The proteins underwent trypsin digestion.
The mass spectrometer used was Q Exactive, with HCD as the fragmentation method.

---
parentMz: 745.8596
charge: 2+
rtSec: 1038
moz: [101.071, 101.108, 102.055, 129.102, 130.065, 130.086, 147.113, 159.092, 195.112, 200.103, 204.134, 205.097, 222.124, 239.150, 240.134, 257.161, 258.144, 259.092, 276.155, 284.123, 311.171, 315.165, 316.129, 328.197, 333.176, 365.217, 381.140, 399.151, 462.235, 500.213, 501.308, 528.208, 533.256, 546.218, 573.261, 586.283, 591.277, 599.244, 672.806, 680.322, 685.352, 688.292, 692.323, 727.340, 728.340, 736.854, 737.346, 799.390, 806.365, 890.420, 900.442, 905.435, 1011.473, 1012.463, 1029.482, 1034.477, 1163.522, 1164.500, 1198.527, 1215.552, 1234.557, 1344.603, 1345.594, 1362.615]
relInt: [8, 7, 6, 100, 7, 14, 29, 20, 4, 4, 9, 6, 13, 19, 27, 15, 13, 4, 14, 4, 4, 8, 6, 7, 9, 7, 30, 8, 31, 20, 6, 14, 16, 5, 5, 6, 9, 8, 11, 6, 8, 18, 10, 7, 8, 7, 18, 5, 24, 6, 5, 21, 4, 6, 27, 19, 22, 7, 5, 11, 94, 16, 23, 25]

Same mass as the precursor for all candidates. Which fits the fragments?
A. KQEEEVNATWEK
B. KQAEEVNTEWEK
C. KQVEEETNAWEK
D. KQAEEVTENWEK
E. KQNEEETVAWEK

B; KQAEEVNTEWEK. Matched b and y ions: 10 for A, 21 for B, 10 for C, 17 for D and 10 for E.

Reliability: high
Assignments: 101.071: Imm-Q, 101.108: a1+, 102.055: Imm-E, 129.102: y1-H2O+, 130.086: y1-NH3+, 147.113: y1+, 159.092: Imm-W, 200.103: int(QA), 239.150: b2-H2O+, 240.134: b2-NH3+, 257.161: b2+, 258.144: y2-H2O+, 259.092: int(EE), 276.155: y2+, 311.171: b3-NH3+, 315.165: int(VNT), 316.129: int(EW), 328.197: b3+, 462.235: y3+, 546.218: int(TEWE), 573.261: y4-H2O+, 586.283: b5+, 591.277: y4+, 672.806: b11++, 685.352: b6+, 692.323: y5+, 736.854: precursor-H2O++, 737.346: precursor-NH3++, 799.390: b7+, 806.365: y6+, 900.442: b8+, 905.435: y7+, 1011.473: b9-H2O+, 1012.463: b9-NH3+, 1029.482: b9+, 1034.477: y8+, 1163.522: y9+, 1198.527: b10-NH3+, 1215.552: b10+, 1234.557: y10+, 1344.603: b11+, 1345.594: y11-NH3+, 1362.615: y11+